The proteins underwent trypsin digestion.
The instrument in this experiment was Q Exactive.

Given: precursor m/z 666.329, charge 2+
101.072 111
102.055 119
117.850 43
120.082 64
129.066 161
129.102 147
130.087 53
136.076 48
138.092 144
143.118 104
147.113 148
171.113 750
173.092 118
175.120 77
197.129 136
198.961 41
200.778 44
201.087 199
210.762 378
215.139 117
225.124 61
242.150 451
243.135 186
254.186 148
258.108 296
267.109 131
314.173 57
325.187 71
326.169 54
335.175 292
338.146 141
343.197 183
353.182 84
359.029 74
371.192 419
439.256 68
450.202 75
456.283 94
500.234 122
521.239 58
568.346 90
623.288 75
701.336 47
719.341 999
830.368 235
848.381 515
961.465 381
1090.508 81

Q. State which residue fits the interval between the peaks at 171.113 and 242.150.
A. Taking the difference yields 71.037, in agreement with alanine (A), residue mass 71.037.

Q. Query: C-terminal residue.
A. Lysine, i.e. K.

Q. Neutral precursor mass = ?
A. It comes to 1330.643 Da, via (m/z − 1.00728) × 2.

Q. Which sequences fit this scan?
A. LGAEIEPTADGMK (99%)

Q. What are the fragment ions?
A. 101.072 (internal-GA-CO) | 102.055 (Imm-E) | 129.066 (internal-GA) | 129.102 (y1-H2O) | 130.087 (y1-NH3) | 143.118 (a2) | 147.113 (y1) | 171.113 (b2) | 173.092 (internal-TA) | 201.087 (internal-AE) | 215.139 (internal-EI-CO) | 225.124 (internal-EI-H2O) | 242.150 (b3) | 243.135 (internal-EI) | 258.108 (internal-GAE) | 314.173 (internal-AEI) | 335.175 (y3) | 343.197 (a4) | 353.182 (b4-H2O) | 371.192 (b4) | 450.202 (y4) | 521.239 (y5) | 701.336 (y7-H2O) | 719.341 (y7) | 830.368 (y8-H2O) | 848.381 (y8) | 961.465 (y9) | 1090.508 (y10)

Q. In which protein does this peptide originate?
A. 3-phosphoshikimate 1-carboxyvinyltransferase (aroA, P20691), residues 354 to 366.

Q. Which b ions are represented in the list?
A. b2, b3 and b4.

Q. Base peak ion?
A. At m/z 719.341 the ion is y7, which denotes the last 7 residues (PTADGMK), charge 1+.